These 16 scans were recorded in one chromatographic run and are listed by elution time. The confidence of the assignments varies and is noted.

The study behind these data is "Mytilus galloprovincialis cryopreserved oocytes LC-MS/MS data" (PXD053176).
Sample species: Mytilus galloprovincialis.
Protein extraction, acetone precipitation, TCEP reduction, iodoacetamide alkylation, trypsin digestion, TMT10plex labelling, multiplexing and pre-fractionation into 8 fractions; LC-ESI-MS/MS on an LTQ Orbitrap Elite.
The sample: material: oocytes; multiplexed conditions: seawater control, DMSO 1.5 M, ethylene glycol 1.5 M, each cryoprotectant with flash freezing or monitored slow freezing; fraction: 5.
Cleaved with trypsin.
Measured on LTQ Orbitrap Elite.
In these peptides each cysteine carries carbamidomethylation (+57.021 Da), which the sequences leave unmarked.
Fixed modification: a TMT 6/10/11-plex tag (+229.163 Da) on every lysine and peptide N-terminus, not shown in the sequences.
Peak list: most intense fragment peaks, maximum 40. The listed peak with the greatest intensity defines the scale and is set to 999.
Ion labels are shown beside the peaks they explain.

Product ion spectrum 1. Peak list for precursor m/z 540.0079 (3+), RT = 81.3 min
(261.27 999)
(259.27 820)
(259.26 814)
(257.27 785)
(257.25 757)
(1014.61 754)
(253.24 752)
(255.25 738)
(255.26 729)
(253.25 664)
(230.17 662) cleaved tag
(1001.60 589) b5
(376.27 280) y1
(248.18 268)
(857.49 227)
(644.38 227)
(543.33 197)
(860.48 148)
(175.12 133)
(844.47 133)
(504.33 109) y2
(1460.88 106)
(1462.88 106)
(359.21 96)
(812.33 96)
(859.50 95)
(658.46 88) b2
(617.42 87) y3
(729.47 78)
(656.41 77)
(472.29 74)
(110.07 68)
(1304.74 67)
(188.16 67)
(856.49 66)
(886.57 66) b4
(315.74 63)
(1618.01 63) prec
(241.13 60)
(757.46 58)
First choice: KAVEDIQK 90%
Intensity explained: 16%
Order not shown by the fragments: K1-A2, V3-E4

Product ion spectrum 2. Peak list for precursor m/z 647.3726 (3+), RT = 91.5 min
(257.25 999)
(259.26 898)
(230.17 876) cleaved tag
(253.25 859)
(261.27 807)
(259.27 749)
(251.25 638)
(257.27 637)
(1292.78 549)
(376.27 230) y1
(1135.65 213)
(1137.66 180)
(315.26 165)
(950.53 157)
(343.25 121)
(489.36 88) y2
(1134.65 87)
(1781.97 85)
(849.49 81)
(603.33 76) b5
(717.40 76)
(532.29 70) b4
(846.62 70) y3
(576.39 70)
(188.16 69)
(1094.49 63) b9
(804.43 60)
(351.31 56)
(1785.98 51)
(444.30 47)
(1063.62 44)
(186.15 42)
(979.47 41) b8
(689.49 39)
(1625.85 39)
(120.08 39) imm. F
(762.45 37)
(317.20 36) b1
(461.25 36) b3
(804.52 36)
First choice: SGSAAFNDDKLK 90%
Intensity explained: 17%
Order not shown by the fragments: G2-S3, F6-D8

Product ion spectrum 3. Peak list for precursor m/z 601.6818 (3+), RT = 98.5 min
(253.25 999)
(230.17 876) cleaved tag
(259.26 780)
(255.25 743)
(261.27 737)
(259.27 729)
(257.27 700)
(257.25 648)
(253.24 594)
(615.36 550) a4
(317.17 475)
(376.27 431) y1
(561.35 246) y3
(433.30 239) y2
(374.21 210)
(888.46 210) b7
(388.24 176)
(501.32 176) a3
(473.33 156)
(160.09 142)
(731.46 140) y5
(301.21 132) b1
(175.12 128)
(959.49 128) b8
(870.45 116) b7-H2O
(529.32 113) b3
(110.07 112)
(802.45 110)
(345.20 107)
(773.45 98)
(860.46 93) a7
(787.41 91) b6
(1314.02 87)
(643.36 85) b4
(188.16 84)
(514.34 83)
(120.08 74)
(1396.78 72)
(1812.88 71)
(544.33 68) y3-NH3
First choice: AVENSGTAIGIQGK 99%
Intensity explained: 31%
Order not shown by the fragments: V2-E3, S5-G6, G10-I11

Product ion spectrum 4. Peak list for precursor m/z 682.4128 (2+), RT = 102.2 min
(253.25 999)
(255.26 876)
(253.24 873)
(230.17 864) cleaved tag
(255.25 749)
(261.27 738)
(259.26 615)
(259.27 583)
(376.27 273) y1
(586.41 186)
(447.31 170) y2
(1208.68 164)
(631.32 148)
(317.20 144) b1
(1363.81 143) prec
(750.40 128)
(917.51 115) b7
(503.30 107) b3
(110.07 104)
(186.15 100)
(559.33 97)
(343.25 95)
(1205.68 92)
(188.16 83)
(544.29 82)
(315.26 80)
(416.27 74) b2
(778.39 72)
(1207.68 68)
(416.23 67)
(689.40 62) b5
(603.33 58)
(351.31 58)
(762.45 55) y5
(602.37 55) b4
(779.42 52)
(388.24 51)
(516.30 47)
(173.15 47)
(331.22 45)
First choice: SVSVSLDAK 90%
Intensity explained: 22%
Order not shown by the fragments: L6-D7

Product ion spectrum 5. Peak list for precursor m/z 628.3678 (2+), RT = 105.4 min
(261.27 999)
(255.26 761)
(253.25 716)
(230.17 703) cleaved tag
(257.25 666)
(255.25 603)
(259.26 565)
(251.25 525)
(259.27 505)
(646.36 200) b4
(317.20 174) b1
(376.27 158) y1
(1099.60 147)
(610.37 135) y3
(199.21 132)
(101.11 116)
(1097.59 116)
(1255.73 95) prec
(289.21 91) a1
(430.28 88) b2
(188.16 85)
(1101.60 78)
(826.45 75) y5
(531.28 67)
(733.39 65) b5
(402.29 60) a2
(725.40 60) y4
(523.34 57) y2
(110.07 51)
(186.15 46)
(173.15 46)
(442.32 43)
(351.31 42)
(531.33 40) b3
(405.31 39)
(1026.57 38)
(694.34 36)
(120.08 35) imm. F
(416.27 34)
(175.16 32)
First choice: SLTDSFK 90%
Intensity explained: 24%
Order not shown by the fragments: none

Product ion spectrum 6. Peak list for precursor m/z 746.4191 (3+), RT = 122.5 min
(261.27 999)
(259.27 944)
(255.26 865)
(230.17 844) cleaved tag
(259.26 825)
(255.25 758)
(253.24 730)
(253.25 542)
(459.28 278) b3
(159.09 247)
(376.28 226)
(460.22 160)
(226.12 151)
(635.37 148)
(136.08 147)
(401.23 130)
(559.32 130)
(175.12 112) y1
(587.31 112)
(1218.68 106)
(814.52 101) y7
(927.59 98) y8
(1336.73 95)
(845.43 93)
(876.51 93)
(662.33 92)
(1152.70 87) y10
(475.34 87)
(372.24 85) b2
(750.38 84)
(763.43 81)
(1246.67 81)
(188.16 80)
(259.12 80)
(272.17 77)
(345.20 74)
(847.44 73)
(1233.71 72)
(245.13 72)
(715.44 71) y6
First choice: AASPQTADNPQIVQLTVVR 90%
Intensity explained: 17%
Order not shown by the fragments: A1-A2, P4-N9, P10-Q11, Q14-V18
Likely interfering peptide: DDQGKPFILQCVK/3 at m/z 745.76, with 376.28 (y1), 460.22 (b2), 475.34 (y2), 635.37 (y3), 763.43 (y4), 876.51 (y5), 1233.71 (y8), 1246.67 (b7)

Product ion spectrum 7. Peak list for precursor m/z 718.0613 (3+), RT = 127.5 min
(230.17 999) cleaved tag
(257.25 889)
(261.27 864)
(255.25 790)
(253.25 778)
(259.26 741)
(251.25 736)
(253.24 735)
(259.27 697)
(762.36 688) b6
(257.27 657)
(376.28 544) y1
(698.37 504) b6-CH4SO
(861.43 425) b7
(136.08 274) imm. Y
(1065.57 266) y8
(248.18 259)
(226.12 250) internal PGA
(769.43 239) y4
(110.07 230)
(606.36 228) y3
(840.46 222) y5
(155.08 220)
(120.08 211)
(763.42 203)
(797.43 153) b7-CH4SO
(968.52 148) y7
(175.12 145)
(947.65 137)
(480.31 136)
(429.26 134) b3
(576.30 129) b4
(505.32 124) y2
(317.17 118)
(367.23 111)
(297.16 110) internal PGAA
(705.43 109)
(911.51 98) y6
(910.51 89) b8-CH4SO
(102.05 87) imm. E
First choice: GAAM(ox)ADVILPGAAYTEK 99%
Intensity explained: 39%
Order not shown by the fragments: G1-A3, A5-D6

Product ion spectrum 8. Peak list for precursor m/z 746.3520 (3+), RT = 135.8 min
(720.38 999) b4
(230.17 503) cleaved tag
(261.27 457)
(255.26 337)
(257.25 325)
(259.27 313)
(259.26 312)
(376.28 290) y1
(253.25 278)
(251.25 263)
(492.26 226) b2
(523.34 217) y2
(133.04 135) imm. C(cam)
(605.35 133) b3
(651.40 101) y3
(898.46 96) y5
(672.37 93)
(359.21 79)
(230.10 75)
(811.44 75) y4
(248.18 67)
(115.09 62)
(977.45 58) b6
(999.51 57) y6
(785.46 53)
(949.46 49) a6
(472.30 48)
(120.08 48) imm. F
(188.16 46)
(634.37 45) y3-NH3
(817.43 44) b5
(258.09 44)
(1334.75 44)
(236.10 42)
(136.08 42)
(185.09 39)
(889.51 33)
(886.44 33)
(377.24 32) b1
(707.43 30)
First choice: FDLDPCCTTSCQFK 99%
Intensity explained: 50%
Order not shown by the fragments: C7-T8

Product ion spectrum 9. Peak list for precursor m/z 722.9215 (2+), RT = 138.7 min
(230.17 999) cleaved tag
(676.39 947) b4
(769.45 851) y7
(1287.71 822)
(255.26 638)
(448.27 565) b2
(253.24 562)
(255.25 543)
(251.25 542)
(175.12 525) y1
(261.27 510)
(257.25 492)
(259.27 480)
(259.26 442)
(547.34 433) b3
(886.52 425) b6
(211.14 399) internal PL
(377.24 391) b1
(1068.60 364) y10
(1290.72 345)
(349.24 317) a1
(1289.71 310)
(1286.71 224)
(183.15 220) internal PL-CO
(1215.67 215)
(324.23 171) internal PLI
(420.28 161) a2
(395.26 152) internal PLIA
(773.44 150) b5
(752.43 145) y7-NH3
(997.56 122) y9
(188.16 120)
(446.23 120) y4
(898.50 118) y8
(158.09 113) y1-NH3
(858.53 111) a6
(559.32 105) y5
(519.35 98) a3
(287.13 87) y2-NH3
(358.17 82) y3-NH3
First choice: FAVEPLIAAER 99%
Intensity explained: 57%
Order not shown by the fragments: A8-E10

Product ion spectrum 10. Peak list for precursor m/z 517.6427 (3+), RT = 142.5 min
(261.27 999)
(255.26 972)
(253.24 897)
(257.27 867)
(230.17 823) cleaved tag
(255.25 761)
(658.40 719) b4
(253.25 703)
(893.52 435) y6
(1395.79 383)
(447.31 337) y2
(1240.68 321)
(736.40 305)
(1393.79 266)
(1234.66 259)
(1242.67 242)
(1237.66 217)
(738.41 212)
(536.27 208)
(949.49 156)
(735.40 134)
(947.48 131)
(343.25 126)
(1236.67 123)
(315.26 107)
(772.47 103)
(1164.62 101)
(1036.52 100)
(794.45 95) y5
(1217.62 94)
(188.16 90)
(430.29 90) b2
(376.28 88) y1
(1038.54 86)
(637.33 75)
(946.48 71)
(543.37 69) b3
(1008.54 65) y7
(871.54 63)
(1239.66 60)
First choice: SLLDVYSPAK 98%
Intensity explained: 23%
Order not shown by the fragments: S1-L2, Y6-P8

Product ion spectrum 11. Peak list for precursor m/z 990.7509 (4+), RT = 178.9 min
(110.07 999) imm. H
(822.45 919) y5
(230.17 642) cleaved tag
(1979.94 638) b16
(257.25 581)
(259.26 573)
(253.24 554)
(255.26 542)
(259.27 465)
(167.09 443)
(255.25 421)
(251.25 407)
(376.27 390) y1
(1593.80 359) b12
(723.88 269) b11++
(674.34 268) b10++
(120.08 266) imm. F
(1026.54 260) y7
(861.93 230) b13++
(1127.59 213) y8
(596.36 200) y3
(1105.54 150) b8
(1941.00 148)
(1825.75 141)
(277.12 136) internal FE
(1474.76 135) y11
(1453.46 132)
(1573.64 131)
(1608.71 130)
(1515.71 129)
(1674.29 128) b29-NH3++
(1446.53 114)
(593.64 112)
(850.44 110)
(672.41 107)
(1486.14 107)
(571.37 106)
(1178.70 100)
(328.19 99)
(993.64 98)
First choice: YGRPDATDLEVFEAADLANAHSFITGFPEGYK 90%
Intensity explained: 52%
Order not shown by the fragments: Y1-D8, L9-E10, A14-D16, L17-H21, S22-I24, G26-F27, P28-E29, G30-Y31

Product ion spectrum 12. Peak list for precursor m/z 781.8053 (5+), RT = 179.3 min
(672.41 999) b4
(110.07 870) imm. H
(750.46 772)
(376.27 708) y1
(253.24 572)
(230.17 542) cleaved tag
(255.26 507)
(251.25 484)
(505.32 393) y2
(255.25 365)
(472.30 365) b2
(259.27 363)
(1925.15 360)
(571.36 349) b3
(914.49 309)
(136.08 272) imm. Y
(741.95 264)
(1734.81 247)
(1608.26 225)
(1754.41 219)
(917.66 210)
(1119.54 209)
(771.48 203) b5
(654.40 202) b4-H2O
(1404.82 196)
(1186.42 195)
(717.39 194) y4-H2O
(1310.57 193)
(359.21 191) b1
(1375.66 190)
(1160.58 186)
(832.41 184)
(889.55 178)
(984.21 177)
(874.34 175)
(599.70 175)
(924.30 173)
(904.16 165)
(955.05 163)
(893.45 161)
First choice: ELVTVVDNLSHVQYIAADGTHLYWTDETEK 60%

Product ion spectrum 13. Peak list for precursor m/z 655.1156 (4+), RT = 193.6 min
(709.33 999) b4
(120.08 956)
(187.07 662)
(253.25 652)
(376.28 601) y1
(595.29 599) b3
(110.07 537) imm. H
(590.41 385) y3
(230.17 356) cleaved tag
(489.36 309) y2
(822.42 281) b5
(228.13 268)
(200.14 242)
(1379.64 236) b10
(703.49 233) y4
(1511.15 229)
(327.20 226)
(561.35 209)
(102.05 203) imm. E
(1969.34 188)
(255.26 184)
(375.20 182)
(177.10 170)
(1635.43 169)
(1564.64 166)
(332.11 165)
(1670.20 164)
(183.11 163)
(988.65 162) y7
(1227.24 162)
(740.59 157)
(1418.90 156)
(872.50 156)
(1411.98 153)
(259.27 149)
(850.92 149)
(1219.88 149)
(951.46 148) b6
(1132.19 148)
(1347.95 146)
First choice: YSDNLELEDAIHTAILTLK 99%
Intensity explained: 44%
Order not shown by the fragments: Y1-D3, L7-A10, I11-H12, T13-I15

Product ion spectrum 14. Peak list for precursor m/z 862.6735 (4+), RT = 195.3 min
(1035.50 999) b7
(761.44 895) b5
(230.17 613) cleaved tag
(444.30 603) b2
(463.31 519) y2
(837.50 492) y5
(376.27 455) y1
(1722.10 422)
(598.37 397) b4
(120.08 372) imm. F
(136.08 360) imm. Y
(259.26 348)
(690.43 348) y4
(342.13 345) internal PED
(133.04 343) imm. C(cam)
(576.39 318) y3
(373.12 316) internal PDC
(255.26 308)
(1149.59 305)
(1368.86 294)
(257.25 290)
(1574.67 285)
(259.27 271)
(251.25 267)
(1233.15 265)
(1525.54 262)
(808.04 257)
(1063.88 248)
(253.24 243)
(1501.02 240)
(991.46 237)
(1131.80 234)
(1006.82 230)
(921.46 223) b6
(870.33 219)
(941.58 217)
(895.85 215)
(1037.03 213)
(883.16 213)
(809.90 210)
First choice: LTPGYCNIICTFEPEDPDCVFNLSK 90%
Intensity explained: 55%
Order not shown by the fragments: L1-T2, P3-G4, I8-V20

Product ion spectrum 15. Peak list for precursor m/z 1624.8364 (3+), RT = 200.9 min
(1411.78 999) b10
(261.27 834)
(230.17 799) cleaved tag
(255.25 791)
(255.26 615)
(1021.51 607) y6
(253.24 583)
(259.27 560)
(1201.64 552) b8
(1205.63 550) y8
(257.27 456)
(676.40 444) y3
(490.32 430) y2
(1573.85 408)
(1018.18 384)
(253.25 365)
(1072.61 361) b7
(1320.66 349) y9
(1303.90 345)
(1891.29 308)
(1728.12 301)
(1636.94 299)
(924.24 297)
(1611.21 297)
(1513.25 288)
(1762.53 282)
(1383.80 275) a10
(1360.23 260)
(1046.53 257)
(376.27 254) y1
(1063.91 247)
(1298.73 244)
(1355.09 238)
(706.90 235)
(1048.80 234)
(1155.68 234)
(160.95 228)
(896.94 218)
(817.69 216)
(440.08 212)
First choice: GNAGKGEEPLPEGLFWLLCTGQVPSQEQADAISEEWNK 90%
Intensity explained: 35%
Order not shown by the fragments: G1-E7, P9-L10, P11-A29, A31-I32, S33-E35

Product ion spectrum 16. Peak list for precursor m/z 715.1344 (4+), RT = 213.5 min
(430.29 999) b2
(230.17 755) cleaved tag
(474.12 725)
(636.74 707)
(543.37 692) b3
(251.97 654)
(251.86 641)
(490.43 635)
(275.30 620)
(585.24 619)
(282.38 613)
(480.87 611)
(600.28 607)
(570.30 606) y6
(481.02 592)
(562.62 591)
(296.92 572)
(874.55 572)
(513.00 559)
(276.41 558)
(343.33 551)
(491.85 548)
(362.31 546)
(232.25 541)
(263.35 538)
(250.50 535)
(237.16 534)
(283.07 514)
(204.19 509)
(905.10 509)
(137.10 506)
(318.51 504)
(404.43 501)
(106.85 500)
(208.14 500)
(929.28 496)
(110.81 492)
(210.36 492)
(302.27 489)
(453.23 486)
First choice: SLLQENDLQYIATLIVEDGGSPPR 60%